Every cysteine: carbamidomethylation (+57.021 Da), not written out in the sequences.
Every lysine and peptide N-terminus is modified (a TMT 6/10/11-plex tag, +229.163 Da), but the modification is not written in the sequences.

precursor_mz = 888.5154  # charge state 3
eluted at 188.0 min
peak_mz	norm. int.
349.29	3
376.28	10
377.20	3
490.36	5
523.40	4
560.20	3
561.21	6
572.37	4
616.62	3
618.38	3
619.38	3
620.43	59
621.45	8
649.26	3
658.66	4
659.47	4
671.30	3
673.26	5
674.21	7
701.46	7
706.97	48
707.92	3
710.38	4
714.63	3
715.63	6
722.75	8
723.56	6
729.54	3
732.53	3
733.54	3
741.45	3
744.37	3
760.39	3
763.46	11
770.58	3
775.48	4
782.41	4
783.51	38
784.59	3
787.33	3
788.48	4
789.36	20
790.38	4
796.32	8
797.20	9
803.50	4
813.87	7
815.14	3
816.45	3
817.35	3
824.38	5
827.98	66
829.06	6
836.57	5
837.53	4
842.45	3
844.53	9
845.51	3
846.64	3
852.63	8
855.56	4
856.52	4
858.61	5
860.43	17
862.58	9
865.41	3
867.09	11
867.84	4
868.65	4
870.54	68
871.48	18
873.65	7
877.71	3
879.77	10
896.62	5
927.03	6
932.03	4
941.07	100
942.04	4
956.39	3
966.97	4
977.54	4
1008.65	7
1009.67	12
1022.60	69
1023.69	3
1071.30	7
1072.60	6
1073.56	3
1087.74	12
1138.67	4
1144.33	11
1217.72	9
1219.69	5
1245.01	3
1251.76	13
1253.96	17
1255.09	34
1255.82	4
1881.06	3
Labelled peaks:
376.28 y1
523.40 y2
620.43 y3
783.51 y4
896.62 y5
1009.67 y6
1138.67 y7
1251.76 y8
862.58 y10++
927.03 y11++
977.54 y12++
1087.74 y14++
1144.33 y15++
490.36 b2
710.38 b4
706.97 b8++
827.98 b10++
1881.06 b12
941.07 b12++
1022.60 b13++
1071.30 b14++
349.29 a1
763.46 b9++ or y15+++
621.45 y3 isotope
784.59 y4 isotope
Proposed peptides: {"FLGYTEKDLELLYPFK": "99%"}
Mods: only the fixed ones
Molecular formula: C121[13C]12H202N21[15N]3O32
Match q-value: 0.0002
From protein: Epoxide hydrolase 1 (Ephx1, Q9D379)
Taxon: Mus musculus
Neutral mass: 2662.524 Da

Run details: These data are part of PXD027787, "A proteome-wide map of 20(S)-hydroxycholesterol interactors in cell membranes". Sample: Mus musculus. Sample conditions: strain: NIH3T3; material: cell lysate; extract: biotinylated 20(S)-hydroxycholesterol probe pulldown; method: TMT6plex labelling, real-time search. Proteins were proteolysed with trypsin. Acquired with CID fragmentation. Fragment m/z values are accurate only to about 0.5.